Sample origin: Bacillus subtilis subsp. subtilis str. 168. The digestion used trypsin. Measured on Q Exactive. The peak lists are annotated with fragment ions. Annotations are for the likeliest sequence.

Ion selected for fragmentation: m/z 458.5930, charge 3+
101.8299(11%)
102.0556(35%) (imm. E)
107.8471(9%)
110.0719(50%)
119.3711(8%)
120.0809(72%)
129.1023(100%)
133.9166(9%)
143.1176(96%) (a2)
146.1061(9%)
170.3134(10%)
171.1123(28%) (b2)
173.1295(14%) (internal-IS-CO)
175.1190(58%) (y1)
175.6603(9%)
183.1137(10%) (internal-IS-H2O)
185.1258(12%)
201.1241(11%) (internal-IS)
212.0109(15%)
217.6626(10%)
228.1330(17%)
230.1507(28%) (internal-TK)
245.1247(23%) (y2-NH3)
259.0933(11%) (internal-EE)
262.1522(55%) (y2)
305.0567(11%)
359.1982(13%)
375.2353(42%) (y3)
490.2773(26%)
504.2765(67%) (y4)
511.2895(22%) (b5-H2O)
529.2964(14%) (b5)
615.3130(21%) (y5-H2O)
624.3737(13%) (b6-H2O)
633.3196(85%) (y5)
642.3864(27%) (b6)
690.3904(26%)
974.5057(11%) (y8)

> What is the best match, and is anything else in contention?
1. GLTKEIVEEISR | 99%

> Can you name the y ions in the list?
y1, y2, y3, y4, y5 and y8.

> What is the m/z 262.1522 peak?
The peak at m/z 262.1522 is y2: the last 2 residues (SR), charge 1+.

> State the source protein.
Iron-sulfur cluster assembly protein SufB (sufB, O32162), residues 28 to 39.